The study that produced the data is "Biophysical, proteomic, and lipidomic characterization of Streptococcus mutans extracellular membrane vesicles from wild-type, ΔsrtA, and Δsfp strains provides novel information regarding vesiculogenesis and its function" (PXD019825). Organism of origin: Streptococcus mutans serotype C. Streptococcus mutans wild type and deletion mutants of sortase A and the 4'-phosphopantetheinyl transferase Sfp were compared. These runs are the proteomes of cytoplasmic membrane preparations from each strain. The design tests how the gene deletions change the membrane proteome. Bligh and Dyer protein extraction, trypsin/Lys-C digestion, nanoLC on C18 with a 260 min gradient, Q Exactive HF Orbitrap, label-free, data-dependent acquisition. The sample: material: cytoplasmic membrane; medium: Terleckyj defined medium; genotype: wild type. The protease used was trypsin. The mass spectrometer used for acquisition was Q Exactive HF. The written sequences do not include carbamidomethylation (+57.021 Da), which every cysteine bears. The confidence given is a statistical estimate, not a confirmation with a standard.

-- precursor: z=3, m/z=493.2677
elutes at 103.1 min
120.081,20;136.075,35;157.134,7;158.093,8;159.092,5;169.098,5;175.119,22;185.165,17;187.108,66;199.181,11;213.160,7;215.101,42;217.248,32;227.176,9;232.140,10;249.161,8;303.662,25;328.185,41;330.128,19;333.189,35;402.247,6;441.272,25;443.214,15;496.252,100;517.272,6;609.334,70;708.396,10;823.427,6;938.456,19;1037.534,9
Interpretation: DVILVDDVLYTGR (confidence 99%)
Elemental formula: C66H108N16O22
Explained intensity: 83%
Source protein: Bifunctional protein PyrR (pyrR, Q8DUP7)
Taxon: Streptococcus mutans
Observed mass: 1476.781 Da
Stretches of unproven order: D1-V2
Peak identities: {"y1": 175.119, "y2": 232.140, "y3": 333.189, "y4": 496.252, "y5": 609.334, "y6": 708.396, "y7": 823.427, "y8": 938.456, "y9": 1037.534, "b2": 215.101, "b3": 328.185, "b4": 441.272, "y1-NH3": 158.093, "a2": 187.108, "VI-CO internal": 185.165, "IL-CO internal": 199.181, "VI internal": 213.160, "IL internal": 227.176, "VDD internal": 330.128, "LVDD internal": 443.214, "immonium Y": 136.075}